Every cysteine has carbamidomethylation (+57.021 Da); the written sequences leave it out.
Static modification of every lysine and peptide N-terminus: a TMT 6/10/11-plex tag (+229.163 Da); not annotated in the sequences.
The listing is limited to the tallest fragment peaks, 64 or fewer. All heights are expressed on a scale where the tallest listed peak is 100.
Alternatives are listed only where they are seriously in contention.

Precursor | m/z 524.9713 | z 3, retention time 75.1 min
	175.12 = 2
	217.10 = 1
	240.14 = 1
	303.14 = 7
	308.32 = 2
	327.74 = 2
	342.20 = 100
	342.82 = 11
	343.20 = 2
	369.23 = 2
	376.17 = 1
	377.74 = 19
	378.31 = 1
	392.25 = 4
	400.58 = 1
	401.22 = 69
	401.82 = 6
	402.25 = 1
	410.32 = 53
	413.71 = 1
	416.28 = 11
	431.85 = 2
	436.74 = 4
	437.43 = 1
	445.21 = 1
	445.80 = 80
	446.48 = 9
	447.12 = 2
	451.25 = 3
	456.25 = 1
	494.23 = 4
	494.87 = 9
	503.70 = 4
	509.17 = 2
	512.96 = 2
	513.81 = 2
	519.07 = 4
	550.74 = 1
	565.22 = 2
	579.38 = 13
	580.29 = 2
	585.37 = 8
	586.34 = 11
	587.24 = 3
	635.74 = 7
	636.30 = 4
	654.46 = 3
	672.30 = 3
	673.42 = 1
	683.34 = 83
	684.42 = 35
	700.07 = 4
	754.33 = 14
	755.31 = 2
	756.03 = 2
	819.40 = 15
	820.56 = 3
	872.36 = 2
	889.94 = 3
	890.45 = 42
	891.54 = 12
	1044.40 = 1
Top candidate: LIESM(ox)APGIIQR
Conf.: 0.99
Modified residues: oxidation on M5
Chemical formula: C66[13C]4H122N17[15N]O20S
Theoretical neutral mass: 1571.8908 Da
Precursor mass error: +0.8 ppm
Bonds covered: 8 of 11
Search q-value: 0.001
Neutral mass: 1571.892 Da
Order taken from the database: L1-E3, G8-I9
Explained peaks: 175.12 = y1 +R, 303.14 = y2 +Q, 416.28 = y3 +I, 586.34 = y5 +GI, 683.34 = y6 +P, 342.20 = y6²⁺, 754.33 = y7 +A, 377.74 = y7²⁺, 451.25 = y8²⁺ +M(ox), 494.87 = y9²⁺ +S, 585.37 = b3 +LIE, 672.30 = b4 +S, 819.40 = b5 +M(ox), 410.32 = b5²⁺, 890.45 = b6 +A, 445.80 = b6²⁺, 494.23 = b7²⁺ +P, 579.38 = b9²⁺ +GI, 635.74 = b10²⁺ +I, 700.07 = b11²⁺ +Q, 654.46 = b4-H2O, 872.36 = b6-H2O, 436.74 = b6-H2O²⁺, 519.07 = precursor-H2O³⁺, 587.24 = y5+i, 673.42 = b4+i, 684.42 = y6+i, 755.31 = y7+i, 820.56 = b5+i, 891.54 = b6+i

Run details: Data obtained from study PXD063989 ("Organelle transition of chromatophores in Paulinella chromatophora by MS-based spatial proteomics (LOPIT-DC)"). The specimen is from Paulinella chromatophora. Experimental condition: material: cells; channels: 10 differential centrifugation fractions plus whole cell lysate. Protease used: trypsin. MS/MS on Orbitrap Fusion Lumos, fragmentation by CID. Expect fragment mass errors of up to 0.5 m/z.